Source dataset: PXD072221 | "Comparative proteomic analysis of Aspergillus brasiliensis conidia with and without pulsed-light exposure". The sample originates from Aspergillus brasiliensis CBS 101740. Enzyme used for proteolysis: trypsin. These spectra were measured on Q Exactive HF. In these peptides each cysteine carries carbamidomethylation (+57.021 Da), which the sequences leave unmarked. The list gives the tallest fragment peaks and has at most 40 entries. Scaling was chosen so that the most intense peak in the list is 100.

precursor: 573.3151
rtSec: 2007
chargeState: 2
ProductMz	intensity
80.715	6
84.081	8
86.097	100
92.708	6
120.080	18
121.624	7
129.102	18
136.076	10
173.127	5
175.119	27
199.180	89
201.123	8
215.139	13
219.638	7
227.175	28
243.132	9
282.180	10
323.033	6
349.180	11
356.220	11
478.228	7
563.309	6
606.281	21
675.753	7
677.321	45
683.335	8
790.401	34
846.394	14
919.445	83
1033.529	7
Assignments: 86.097 -> Imm-L/I; 199.180 -> a2; 919.445 -> y8; 677.321 -> y6; 790.401 -> y7; 227.175 -> b2; 175.119 -> y1; 606.281 -> y5; 215.139 -> internal IE-28; 349.180 -> y3; 356.220 -> b3; 243.132 -> internal IE; 478.228 -> y4
Candidates, best first:
1. LIELAQESSR 0.90
PTMs: none | Formula: C48H84N14O18 | Bond coverage: 7 of 9 | Organism: Aspergillus brasiliensis | Neutral mass: 1144.616 Da